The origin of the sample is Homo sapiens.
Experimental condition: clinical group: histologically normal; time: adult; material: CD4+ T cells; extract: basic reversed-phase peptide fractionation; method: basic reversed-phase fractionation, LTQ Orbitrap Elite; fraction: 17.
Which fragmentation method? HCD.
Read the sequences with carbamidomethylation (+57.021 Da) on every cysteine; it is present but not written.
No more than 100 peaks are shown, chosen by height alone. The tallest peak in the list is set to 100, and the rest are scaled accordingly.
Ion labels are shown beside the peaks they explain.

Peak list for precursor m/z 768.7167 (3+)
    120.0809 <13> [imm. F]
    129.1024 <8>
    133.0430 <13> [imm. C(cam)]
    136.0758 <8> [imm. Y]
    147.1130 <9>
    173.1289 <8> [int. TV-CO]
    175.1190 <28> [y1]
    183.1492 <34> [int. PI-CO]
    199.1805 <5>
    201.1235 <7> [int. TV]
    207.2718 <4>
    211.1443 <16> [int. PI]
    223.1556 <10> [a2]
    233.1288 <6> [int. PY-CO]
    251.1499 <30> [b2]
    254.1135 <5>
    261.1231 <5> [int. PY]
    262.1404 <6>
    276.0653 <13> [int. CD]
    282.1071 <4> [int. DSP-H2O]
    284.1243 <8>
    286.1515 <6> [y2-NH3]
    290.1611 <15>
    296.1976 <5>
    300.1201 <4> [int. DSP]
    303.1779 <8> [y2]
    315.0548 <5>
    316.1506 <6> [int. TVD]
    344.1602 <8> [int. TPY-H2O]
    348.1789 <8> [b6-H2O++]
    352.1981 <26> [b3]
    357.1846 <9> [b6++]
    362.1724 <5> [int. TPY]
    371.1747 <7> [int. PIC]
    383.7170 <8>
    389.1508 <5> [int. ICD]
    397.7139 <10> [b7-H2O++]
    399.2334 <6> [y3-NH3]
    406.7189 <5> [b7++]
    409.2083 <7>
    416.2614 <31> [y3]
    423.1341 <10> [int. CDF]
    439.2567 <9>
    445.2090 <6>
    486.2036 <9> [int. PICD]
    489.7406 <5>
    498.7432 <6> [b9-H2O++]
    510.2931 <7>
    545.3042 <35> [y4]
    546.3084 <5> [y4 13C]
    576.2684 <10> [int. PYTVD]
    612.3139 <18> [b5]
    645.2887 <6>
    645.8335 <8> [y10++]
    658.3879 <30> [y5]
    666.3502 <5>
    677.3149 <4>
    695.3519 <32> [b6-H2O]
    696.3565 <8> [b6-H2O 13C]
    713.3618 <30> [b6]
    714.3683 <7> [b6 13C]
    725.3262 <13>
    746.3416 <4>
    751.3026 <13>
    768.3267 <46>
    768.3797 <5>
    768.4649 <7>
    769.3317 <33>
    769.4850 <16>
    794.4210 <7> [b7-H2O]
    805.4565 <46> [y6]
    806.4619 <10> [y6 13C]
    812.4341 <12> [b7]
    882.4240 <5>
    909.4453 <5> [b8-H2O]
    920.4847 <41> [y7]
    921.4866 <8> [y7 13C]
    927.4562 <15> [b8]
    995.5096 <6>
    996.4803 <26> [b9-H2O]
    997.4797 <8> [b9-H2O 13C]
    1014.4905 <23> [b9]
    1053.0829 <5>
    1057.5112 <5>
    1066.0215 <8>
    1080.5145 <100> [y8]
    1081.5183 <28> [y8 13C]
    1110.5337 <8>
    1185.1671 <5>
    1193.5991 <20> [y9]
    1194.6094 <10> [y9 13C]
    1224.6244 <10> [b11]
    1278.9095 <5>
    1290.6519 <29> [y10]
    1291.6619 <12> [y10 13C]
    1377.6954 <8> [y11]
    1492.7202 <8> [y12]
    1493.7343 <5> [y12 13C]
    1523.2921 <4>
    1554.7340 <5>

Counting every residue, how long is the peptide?
The peptide is 19 residues long.

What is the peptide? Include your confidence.
HLTPYTVDSPICDFLELQR - 99%

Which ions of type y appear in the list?
y1, y2, y3, y4, y5, y6, y7, y8, y9, y10, y11 and y12.